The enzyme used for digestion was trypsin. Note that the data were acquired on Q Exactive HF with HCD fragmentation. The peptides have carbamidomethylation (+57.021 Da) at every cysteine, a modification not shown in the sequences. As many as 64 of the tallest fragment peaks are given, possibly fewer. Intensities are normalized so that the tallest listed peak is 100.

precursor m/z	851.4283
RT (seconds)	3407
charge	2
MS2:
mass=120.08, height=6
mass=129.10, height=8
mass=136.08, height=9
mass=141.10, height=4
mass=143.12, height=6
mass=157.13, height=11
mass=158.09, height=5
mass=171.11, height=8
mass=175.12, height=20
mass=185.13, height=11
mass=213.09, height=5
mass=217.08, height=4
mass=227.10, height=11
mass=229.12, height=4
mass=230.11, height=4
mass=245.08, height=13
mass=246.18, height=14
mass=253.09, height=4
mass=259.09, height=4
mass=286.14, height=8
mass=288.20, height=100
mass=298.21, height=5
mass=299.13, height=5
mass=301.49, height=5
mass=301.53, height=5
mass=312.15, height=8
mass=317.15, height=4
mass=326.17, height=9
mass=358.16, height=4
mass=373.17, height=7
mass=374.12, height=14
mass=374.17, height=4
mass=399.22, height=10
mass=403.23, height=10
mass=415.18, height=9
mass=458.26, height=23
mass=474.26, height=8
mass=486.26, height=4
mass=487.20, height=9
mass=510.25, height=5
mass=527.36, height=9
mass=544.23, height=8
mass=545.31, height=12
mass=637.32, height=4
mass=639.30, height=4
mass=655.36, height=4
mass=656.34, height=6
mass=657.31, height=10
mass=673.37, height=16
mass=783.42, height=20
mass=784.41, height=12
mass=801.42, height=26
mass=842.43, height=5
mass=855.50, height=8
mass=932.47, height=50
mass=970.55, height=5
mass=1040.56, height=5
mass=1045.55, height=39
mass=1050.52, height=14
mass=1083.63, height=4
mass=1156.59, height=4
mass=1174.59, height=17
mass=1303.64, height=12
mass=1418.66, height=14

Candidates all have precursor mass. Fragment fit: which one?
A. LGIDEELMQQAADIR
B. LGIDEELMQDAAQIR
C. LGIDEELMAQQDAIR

Choice A, LGIDEELMQQAADIR.

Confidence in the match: 0.99
Ion assignments:
y1: 175.12
y2: 288.20
y3: 403.23
y4: 474.26
y5: 545.31
y6: 673.37
y7: 801.42
y8: 932.47
y9: 1045.55
y10: 1174.59
y11: 1303.64
y12: 1418.66
b2: 171.11
b4: 399.22
b6: 657.31
y1-17: 158.09
y6-18: 655.36
y6-17: 656.34
y10-18: 1156.59
b5-18: 510.25
b6-18: 639.30
a2: 143.12
DE-28 internal: 217.08
ID internal: 229.12
DE internal: 245.08
EE internal: 259.09
GID internal: 286.14
IDE internal: 358.16
DEE internal: 374.12
GIDE internal: 415.18
IDEE internal: 487.20